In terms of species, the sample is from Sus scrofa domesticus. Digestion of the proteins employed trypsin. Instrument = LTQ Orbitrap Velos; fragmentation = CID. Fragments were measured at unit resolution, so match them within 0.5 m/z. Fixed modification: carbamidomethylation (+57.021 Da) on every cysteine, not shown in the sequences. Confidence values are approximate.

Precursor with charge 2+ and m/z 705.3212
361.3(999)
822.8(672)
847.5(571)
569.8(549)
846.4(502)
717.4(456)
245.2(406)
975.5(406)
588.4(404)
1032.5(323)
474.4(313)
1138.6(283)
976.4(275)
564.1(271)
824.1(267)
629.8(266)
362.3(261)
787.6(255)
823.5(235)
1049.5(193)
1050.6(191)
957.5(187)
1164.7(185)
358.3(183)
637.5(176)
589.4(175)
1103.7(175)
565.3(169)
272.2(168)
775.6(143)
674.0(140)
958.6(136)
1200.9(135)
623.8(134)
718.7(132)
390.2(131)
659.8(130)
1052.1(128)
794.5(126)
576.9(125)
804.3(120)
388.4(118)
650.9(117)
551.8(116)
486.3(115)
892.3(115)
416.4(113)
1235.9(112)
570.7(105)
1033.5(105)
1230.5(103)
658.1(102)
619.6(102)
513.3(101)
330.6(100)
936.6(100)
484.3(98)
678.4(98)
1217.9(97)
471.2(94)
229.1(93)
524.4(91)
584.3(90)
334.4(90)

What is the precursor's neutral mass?
Using (m/z − 1.00728) × 2, the mass is 1408.628 Da.

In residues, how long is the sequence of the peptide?
A total of 11 residues.

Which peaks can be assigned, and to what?
361.3 → y(2)+
569.8 → y(8)++
846.4 → y(6)+
717.4 → y(5)+
975.5 → y(7)+
588.4 → y(4)+
474.4 → y(3)+
1138.6 → y(8)+
976.4 → y(7)+ isotope
362.3 → y(2)+ isotope
1049.5 → b(9)+
957.5 → y(7)-H2O+
589.4 → y(4)+ isotope
272.2 → b(3)+
958.6 → y(7)-H2O+ isotope
804.3 → b(7)-H2O+
619.6 → y(9)++

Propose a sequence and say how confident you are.
GDVYEEENIWR
Assignment confidence: 0.99

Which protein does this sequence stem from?
Acrosin-binding protein (ACRBP, Q29016), residues 295 to 305; it is shared, with other genes numbering 1.

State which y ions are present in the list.
y2, y3, y4, y5, y6, y7, y8 and y9.

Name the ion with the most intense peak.
m/z 361.3 represents y(2)+, namely the last 2 residues (WR), charge 1+.